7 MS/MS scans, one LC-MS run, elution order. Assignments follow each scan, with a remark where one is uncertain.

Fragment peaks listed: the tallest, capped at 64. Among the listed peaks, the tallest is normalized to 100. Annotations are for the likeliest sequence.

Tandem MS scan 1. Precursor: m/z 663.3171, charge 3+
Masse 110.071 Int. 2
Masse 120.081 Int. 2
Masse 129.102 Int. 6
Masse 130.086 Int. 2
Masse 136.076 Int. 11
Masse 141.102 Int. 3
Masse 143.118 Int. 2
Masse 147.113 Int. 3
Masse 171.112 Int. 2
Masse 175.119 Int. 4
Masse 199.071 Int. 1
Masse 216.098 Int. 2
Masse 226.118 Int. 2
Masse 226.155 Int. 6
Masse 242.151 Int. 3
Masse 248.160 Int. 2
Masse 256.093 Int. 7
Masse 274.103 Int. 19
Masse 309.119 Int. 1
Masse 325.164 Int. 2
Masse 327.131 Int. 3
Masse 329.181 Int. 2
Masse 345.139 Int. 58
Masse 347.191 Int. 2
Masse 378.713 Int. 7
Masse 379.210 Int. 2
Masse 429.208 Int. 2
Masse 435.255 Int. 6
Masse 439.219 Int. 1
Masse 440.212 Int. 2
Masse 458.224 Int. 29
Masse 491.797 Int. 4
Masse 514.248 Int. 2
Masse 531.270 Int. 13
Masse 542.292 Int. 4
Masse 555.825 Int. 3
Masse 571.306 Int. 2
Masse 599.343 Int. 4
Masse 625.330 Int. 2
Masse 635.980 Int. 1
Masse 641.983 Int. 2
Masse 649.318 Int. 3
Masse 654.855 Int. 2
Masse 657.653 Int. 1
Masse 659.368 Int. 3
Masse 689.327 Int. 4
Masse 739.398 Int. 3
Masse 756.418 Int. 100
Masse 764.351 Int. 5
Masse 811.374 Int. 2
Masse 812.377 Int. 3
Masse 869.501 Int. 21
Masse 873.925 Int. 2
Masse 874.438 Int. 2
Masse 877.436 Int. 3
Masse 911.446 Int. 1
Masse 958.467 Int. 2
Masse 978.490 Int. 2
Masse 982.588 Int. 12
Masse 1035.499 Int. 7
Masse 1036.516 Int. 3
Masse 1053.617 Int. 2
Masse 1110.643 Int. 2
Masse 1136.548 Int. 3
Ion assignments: 129.102: y1-H2O, 130.086: y1-NH3, 136.076: Y immonium, 147.113: y1, 226.118: b2-NH3, 325.164: y4²⁺, 429.208: b4, 439.219: y6²⁺, 542.292: b5, 625.330: b6-CH4SO, 641.983: p-CH4SO³⁺, 649.318: y4, 689.327: b6, 764.351: y5, 877.436: y6, 978.490: y7, 1035.499: y8, 1136.548: y9
Peptide candidates: {"K[Carbamidomethyl]GADIM[Oxidation]YTGTLDC[Carbamidomethyl]WRK": "very low, 25%", "[Carbamidomethyl]-KGADIM[Oxidation]YTGTLDC[Carbamidomethyl]WRK": "very low, 10%"}

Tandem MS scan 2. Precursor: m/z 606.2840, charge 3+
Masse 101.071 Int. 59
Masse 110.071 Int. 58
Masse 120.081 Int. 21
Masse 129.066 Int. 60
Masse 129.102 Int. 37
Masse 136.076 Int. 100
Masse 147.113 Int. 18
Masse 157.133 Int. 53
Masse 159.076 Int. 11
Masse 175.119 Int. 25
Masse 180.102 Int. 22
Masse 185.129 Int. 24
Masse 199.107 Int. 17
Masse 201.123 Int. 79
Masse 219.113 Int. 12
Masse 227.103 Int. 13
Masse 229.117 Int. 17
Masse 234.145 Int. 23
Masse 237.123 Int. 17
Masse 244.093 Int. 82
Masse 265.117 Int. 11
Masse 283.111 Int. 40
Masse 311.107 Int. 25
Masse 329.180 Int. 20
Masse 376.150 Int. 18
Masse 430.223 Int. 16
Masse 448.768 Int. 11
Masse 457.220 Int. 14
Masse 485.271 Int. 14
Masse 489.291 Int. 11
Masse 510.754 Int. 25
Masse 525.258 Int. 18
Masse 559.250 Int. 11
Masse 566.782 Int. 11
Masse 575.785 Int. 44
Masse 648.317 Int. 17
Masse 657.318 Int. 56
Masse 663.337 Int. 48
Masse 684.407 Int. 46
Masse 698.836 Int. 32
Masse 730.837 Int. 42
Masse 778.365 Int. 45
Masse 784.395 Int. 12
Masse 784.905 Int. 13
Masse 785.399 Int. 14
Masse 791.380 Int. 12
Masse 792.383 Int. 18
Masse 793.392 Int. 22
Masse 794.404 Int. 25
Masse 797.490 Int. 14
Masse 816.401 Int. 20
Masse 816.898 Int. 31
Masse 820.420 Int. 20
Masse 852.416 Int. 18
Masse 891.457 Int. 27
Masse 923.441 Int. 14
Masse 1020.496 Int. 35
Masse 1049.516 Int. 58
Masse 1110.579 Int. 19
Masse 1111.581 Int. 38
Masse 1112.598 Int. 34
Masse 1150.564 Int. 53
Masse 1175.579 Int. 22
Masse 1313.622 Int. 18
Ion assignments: 101.071: a2, 129.066: b2, 129.102: y1-H2O, 136.076: Y immonium, 147.113: y1, 159.076: internal-TG, 201.123: internal-DI-CO, 229.117: internal-DI, 237.123: internal-YT-CO, 244.093: b3, 265.117: internal-YT, 283.111: internal-M[Oxidation]Y-CO, 311.107: internal-M[Oxidation]Y, 376.150: internal-DIM[Oxidation], 489.291: y3, 525.258: y8²⁺, 566.782: y9-H2O²⁺, 575.785: y9²⁺, 648.317: y10-H2O²⁺, 657.318: y10²⁺, 663.337: y4, 698.836: y11-CH4SO²⁺, 730.837: y11²⁺, 778.365: y5, 891.457: y6, 1049.516: y8, 1150.564: y9, 1313.622: y10
Peptide candidates: {"GADIM[Oxidation]YTGTLDC[Propionamide]WRK": "fairly high, 90%"}
Modified residues: oxidation on M5 and propionamide on C12
Explained intensity: 57%

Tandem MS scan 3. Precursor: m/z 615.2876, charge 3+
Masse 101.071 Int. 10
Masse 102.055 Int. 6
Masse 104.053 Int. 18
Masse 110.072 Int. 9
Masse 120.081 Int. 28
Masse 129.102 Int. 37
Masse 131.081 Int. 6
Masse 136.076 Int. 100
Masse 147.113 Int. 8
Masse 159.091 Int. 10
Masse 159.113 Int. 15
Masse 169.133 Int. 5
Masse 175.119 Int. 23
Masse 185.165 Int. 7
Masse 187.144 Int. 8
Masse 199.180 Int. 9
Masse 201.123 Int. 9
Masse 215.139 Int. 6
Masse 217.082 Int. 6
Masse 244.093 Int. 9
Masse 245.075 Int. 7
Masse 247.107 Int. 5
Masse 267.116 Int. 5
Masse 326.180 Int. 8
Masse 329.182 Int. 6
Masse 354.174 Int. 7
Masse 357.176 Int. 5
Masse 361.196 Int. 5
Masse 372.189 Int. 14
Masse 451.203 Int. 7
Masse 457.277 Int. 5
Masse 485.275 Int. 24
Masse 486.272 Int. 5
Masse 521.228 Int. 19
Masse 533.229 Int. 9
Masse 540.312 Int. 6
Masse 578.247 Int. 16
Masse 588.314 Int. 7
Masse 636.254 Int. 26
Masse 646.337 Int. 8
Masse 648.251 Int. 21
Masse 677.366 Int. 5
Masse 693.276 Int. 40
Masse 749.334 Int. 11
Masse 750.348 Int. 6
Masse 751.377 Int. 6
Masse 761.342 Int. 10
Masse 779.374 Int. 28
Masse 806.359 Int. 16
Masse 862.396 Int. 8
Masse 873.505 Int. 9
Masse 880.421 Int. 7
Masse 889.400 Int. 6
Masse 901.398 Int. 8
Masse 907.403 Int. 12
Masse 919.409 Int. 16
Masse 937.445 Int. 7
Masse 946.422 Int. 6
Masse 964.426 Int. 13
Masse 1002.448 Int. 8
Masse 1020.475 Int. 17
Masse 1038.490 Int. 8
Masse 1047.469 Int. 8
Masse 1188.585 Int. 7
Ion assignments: 104.053: M immonium, 120.081: b3-H2O²⁺, 136.076: Y immonium, 159.091: W immonium, 175.119: y1, 187.144: internal-TL-CO, 215.139: internal-TL, 244.093: internal-GAD, 354.174: b4-H2O, 357.176: internal-GADI, 361.196: y2, 372.189: b4, 457.277: a5, 485.275: b5, 521.228: y3, 693.276: y4, 751.377: a7, 779.374: b7, 806.359: y5, 880.421: b8, 889.400: y6-H2O, 907.403: y6, 937.445: b9, 946.422: y7-H2O, 964.426: y7, 1020.475: b10-H2O, 1038.490: b10, 1047.469: y8-H2O
Peptide candidates: {"KGADIMYTGTLD[Carbamidomethyl]C[Carbamidomethyl]WR": "medium, 75%"}

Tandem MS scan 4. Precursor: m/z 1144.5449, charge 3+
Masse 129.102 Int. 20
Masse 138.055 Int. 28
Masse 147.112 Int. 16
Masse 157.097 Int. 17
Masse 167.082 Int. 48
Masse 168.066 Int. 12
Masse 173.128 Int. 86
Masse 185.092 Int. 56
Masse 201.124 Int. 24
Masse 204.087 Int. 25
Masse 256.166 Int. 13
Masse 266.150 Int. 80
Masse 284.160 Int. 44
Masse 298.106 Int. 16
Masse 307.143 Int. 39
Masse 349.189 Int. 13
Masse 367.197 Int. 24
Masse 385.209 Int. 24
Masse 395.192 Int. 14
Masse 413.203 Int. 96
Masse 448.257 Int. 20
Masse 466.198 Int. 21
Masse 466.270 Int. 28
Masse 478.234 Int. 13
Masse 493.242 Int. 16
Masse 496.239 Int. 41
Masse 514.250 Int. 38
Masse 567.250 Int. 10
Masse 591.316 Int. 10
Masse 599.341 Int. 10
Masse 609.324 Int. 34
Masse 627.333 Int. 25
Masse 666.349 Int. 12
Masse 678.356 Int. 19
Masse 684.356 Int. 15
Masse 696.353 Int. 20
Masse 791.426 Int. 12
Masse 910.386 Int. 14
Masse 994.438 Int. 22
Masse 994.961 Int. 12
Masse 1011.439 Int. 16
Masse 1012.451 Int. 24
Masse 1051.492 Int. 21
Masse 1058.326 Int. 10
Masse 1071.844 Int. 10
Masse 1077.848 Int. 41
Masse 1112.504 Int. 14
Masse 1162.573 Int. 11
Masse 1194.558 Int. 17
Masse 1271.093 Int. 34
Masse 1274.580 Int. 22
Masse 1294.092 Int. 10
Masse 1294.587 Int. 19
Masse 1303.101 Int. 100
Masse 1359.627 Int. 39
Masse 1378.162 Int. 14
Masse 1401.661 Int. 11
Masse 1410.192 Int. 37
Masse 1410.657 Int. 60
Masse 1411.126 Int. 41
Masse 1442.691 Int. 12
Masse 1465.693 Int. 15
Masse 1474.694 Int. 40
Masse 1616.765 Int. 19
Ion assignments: 129.102: y1-H2O, 147.112: y1, 173.128: a2, 201.124: b2, 266.150: internal-PSV-H2O, 284.160: internal-PSV, 307.143: y2, 367.197: b4-H2O, 385.209: b4, 413.203: internal-PSVE, 466.270: b5-H2O, 493.242: y4, 514.250: internal-PSVET, 627.333: internal-PSVETL, 696.353: b7-H2O, 994.438: y17²⁺, 1194.558: y21²⁺, 1274.580: y22²⁺, 1294.092: y23-H2O²⁺, 1294.587: y23-NH3²⁺, 1303.101: y23²⁺, 1359.627: y24²⁺, 1401.661: y25-NH3²⁺, 1474.694: y26²⁺
Peptide candidates: {"SLPSVETLGC[Carbamidomethyl]TSVIC[Carbamidomethyl]SDK[Carbamidomethyl]TGTLTTNQMSVC[Carbamidomethyl]K": "very low, 20%", "SLPSVETLGC[Carbamidomethyl]TSVIC[Carbamidomethyl]SDKTGTLTTNQM[Carbamidomethyl]SVC[Carbamidomethyl]K": "very low, 10%"}

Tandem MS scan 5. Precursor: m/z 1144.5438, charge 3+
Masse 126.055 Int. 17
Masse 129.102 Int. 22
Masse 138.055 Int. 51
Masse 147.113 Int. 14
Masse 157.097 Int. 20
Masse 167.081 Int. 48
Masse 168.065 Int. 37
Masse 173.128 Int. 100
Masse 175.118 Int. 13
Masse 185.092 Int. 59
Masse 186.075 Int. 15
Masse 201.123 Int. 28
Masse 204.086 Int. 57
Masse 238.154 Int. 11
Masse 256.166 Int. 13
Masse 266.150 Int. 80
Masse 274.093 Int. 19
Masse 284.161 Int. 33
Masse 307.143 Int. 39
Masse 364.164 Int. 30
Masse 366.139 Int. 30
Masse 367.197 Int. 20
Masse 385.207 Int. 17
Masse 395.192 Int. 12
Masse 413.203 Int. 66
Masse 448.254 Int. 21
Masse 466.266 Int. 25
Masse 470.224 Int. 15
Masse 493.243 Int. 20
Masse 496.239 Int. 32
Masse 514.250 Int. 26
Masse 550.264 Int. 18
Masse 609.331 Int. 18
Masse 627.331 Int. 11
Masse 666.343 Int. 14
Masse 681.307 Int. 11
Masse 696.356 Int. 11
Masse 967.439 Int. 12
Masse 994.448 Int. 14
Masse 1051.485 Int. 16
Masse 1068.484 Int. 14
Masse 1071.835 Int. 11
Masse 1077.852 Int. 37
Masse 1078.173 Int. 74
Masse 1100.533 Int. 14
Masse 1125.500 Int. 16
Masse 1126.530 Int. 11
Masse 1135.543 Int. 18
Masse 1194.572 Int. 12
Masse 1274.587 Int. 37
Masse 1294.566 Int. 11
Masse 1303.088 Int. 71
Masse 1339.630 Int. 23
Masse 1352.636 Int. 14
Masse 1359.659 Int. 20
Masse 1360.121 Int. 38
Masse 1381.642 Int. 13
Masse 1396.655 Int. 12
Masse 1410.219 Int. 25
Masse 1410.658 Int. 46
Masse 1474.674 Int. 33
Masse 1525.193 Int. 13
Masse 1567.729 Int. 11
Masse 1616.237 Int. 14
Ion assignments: 129.102: y1-H2O, 147.113: y1, 173.128: a2, 201.123: b2, 266.150: internal-PSV-H2O, 284.161: internal-PSV, 307.143: y2, 367.197: b4-H2O, 385.207: b4, 413.203: internal-PSVE, 466.266: b5-H2O, 493.243: y4, 514.250: internal-PSVET, 627.331: internal-PSVETL, 681.307: y5, 696.356: b7-H2O, 994.448: y17²⁺, 1100.533: y19²⁺, 1125.500: y9, 1194.572: y21²⁺, 1274.587: y22²⁺, 1294.566: y23-NH3²⁺, 1303.088: y23²⁺, 1339.630: y11, 1396.655: y12, 1474.674: y26²⁺, 1567.729: y28²⁺, 1616.237: y29²⁺
Peptide candidates: {"SLPSVETLGC[Carbamidomethyl]TSVIC[Carbamidomethyl]SDKTGTLTTNQM[Carbamidomethyl]SVC[Carbamidomethyl]K": "low, 55%", "SLPSVETLGC[Carbamidomethyl]TSVIC[Carbamidomethyl]SDK[Carbamidomethyl]TGTLTTNQMSVC[Carbamidomethyl]K": "very low, 15%"}

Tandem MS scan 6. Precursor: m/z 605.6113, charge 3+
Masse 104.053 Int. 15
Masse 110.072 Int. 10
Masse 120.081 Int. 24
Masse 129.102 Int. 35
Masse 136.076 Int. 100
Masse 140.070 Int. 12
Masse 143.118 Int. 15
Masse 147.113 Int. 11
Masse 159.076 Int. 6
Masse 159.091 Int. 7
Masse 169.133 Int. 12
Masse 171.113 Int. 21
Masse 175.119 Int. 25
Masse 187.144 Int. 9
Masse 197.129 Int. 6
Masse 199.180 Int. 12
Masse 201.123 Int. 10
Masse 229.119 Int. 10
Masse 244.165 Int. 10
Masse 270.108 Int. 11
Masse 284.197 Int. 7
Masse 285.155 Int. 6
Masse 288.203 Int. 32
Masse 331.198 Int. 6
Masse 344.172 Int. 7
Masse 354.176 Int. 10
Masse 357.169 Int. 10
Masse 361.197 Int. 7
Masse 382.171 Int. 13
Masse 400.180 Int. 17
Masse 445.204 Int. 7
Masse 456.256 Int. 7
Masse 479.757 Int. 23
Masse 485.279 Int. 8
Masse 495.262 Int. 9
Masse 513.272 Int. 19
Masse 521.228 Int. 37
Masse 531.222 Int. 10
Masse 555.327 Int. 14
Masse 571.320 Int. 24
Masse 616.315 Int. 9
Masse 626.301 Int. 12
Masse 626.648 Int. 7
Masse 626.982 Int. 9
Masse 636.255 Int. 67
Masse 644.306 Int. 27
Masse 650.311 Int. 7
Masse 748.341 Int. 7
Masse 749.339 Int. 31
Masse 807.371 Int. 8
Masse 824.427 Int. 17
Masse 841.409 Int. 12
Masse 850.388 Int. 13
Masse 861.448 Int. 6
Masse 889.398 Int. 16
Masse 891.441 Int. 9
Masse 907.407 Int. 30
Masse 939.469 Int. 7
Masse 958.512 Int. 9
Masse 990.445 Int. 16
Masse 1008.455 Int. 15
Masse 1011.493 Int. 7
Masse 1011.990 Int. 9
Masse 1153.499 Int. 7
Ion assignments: 104.053: M immonium, 129.102: a1, 136.076: Y immonium, 159.076: internal-TG, 159.091: W immonium, 175.119: y1, 201.123: internal-DI-CO, 229.119: internal-DI, 285.155: b3, 344.172: y2-NH3, 361.197: y2, 382.171: b4-H2O, 400.180: b4, 445.204: y7-H2O²⁺, 513.272: b5, 521.228: y3, 616.315: a6, 626.301: b6-H2O, 636.255: y4, 644.306: b6, 749.339: y5, 807.371: b7, 850.388: y6, 889.398: y7-H2O, 907.407: y7, 990.445: y8-H2O, 1008.455: y8, 1153.499: y9-H2O
Peptide candidates: {"[Formyl]-KGADIMYTGTLDC[Carbamidomethyl]WR": "medium, 80%"}

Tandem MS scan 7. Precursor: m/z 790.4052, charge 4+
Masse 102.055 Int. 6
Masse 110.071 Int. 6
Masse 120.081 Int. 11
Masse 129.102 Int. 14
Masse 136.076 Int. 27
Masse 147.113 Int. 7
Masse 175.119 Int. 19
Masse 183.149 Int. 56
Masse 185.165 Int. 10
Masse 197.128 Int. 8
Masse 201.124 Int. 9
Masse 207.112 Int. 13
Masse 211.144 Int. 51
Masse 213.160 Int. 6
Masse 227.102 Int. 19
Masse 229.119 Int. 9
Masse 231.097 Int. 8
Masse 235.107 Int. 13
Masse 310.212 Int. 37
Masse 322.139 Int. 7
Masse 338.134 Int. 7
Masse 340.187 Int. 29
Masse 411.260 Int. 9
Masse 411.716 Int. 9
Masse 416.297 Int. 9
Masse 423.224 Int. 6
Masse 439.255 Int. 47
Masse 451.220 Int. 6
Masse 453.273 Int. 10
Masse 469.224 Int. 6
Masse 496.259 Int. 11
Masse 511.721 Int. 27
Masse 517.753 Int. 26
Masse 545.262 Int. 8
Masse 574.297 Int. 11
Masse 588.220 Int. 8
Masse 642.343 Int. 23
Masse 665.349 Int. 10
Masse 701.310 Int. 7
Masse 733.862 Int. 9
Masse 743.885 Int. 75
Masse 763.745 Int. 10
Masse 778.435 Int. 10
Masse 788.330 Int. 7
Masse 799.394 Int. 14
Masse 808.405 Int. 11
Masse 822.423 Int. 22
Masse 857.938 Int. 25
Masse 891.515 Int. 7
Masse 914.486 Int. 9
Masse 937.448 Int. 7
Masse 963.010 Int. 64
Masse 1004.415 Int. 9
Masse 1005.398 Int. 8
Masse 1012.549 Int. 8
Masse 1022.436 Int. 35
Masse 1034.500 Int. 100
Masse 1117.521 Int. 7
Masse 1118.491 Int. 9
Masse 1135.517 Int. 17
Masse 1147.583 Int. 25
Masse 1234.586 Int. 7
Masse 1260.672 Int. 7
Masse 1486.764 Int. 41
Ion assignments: 102.055: E immonium, 110.071: H immonium, 136.076: Y immonium, 175.119: y1, 183.149: internal-PI-CO, 185.165: internal-IV-CO, 197.128: internal-VP, 201.124: internal-SI, 207.112: a2, 211.144: internal-PI, 213.160: internal-IV, 227.102: internal-EP, 229.119: internal-VE, 235.107: b2, 310.212: internal-IVP, 322.139: b3, 340.187: internal-PEI, 411.716: y7²⁺, 416.297: y3, 439.255: internal-PIVE, 453.273: internal-PEIL, 469.224: y8²⁺, 496.259: y13³⁺, 517.753: y9²⁺, 574.297: y10²⁺, 642.343: y17³⁺, 665.349: internal-PIVEPE, 743.885: y13²⁺, 799.394: y14-H2O²⁺, 808.405: y14²⁺, 822.423: y7, 857.938: y15²⁺, 914.486: y16²⁺, 937.448: y8, 963.010: y17²⁺, 1004.415: b9-H2O, 1012.549: y18²⁺, 1022.436: b9, 1034.500: y9, 1118.491: b10-NH3, 1135.517: b10, 1147.583: y10, 1234.586: b11, 1260.672: y11, 1486.764: y13
Peptide candidates: {"YASIC[Carbamidomethyl]QQNGIVPIVEPEILPDGD[Dehydrated]HDLKR": "low, 45%", "YASIC[Carbamidomethyl]QQNGIVPIVEPEILPDGDHD[Dehydrated]LKR": "low, 45%"}

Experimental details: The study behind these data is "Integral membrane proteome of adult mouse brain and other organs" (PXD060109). Species sampled: Mus musculus. Conditions of this sample: genotype: wild type; material: skeletal muscle; extract: integral membrane fraction (carbonate-extracted); time: adult. Cleaved with trypsin.